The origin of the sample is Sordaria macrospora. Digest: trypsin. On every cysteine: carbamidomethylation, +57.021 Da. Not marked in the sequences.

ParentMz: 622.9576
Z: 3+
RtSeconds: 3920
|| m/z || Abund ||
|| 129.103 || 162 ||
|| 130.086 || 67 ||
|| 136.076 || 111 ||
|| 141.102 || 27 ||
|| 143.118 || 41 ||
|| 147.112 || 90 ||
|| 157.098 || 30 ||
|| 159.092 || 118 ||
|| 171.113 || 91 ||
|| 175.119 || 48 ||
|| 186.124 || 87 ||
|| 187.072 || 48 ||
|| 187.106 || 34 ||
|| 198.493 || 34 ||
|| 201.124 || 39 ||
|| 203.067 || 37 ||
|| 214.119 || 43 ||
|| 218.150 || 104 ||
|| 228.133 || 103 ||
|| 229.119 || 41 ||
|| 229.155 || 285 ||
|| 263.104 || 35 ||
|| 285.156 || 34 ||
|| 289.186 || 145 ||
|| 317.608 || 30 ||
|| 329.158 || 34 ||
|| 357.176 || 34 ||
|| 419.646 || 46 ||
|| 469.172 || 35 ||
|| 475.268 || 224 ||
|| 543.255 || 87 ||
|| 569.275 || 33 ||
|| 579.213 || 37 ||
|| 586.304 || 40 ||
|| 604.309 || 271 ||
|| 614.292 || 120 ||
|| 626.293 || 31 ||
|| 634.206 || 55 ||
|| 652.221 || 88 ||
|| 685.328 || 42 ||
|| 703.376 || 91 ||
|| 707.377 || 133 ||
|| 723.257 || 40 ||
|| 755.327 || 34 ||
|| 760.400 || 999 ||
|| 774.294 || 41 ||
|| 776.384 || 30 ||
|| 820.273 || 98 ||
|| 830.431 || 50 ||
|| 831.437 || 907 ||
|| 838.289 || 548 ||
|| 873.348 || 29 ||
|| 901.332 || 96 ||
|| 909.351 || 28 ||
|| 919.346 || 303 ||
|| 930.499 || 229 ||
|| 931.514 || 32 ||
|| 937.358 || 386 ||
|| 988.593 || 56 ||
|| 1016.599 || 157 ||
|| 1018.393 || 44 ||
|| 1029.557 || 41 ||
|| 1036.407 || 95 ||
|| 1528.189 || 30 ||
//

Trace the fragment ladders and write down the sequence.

The precursor sits at m/z 622.9576 with charge 3+, so the neutral mass is 1865.851 Da.

Series: y; read from: C-terminus; start: water plus a proton (19.018):
y1 147.112: +128.094 = K
y2 218.150: +71.038 = A
y3 289.186: +71.036 = A
y4 475.268: +186.082 = W
y5 604.309: +129.041 = E
y6 703.376: +99.067 = V
y7 760.400: +57.024 = G
y8 831.437: +71.037 = A
y9 930.499: +99.062 = V
y10 1029.557: +99.058 = V
From the last y ion to the whole peptide (MH+): 837.30 = a stretch of undetermined residues

b series from the N-terminal end, starting value H+ (1.007):
b2 203.067: +202.060 = a gap that may be A + M, or D + S (this step gives no order)
b ion 652.221: +449.154 = a stretch of undetermined residues
b ion 723.257: +71.036 = A
b ion 838.289: +115.032 = D
b ion 937.358: +99.069 = V
b ion 1036.407: +99.049 = V

The steps fix <202.060><449.154>ADVVAGVEWAAK, where a mass stands for residues that they leave open.

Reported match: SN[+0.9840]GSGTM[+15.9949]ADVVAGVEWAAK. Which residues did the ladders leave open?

SN[+0.9840] accounts for the 202.060 gap (calc. 202.059).
GSGTM[+15.9949] accounts for the 449.154 gap (calc. 449.158).
Its calculated mass is 1865.847 Da, and the precursor gives 1865.851.

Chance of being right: 98%
Explained peaks:
129.103	y1-18
130.086	y1-17
143.118	internal VA-28
147.112	y1
157.098	internal GV
159.092	W immonium
171.113	internal VA
187.072	internal AD
201.124	y2-17
203.067	b2
218.150	y2
228.133	internal VAG
229.119	internal VE
289.186	y3
329.158	internal WAA
357.176	internal AGVE
475.268	y4
586.304	y5-18
604.309	y5
634.206	b7-18
652.221	b7
703.376	y6
723.257	b8
760.400	y7
774.294	b9-64
820.273	b9-18
831.437	y8
838.289	b9
919.346	b10-18
930.499	y9
937.358	b10
1029.557	y10
1036.407	b11